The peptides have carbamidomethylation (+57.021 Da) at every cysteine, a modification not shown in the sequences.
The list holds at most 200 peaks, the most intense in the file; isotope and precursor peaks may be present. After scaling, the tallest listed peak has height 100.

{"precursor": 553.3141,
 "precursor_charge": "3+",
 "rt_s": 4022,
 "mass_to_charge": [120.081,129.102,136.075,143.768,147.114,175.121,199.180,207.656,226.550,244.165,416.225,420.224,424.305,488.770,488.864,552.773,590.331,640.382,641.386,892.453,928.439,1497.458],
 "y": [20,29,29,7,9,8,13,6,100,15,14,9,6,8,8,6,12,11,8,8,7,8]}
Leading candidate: KGVLGGGALDTVGIWSK
Posterior probability: 90%
Modified residues: none; Monoisotopic mass: 1656.9199 Da; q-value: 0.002; Protein match: AMP-dependent synthetase/ligase domain-containing protein (FOMPIDRAFT_1021105, S8G738); Neutral mass: 1656.920 Da
Peaks accounted for: 147.114 [y_1]; 420.224 [y_3]; 590.331 [y_5]; 640.382 [b_8]; 129.102 [y_1-H2O]; 641.386 [b_8 isotope]

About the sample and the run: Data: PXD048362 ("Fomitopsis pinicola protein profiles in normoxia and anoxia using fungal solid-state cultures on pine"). Biological source: Fomitopsis pinicola. Peptides were generated by digestion with trypsin. MS used: Orbitrap Exploris 480.